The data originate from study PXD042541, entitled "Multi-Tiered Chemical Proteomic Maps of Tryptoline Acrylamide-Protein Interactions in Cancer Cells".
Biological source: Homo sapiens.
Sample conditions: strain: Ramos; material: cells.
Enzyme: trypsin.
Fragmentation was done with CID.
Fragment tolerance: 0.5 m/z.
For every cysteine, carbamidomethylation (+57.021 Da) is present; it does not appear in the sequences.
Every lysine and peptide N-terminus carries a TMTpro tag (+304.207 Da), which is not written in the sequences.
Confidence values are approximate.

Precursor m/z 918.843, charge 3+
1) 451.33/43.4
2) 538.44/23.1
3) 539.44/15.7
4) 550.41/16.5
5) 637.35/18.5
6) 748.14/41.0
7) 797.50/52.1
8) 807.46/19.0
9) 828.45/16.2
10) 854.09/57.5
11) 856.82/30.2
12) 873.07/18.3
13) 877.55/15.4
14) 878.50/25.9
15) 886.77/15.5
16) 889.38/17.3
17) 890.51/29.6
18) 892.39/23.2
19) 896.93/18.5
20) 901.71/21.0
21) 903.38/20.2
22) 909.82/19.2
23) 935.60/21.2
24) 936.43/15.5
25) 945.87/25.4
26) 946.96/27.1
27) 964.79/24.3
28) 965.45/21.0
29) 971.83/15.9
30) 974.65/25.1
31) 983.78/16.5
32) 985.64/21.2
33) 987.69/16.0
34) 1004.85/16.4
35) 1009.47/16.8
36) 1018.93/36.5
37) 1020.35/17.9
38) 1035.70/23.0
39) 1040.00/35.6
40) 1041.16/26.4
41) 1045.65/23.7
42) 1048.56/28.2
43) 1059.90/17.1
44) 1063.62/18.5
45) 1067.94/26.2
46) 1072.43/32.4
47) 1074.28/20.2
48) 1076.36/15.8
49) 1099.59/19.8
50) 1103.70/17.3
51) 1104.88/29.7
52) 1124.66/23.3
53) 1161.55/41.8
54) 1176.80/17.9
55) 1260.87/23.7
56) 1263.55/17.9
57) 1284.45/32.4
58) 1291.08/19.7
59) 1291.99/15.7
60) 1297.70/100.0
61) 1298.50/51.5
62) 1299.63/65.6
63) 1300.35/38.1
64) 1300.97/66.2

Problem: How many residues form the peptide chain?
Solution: Residues: 18.

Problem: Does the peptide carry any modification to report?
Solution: Modifications to report: none.

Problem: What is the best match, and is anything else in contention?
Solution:
- ELEQEKEVLLQGLEMMAR: near certain, 99%

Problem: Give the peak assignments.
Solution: 637.35 = y5; 748.14 = b7²⁺; 797.50 = b8²⁺; 807.46 = y7; 854.09 = b9²⁺; 901.71 = b10-H2O²⁺; 935.60 = y8; 936.43 = y8 13C; 974.65 = b11²⁺; 1040.00 = y15²⁺; 1048.56 = y9; 1059.90 = b13²⁺; 1104.88 = y16²⁺; 1161.55 = y10 or y17²⁺; 1260.87 = y11; 1291.08 = b17²⁺

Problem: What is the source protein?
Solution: Suppressor APC domain-containing protein 2 (SAPCD2, Q86UD0), residues 234 to 251.

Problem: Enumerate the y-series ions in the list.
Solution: y5, y7, y8, y9, y11, y15 and y16.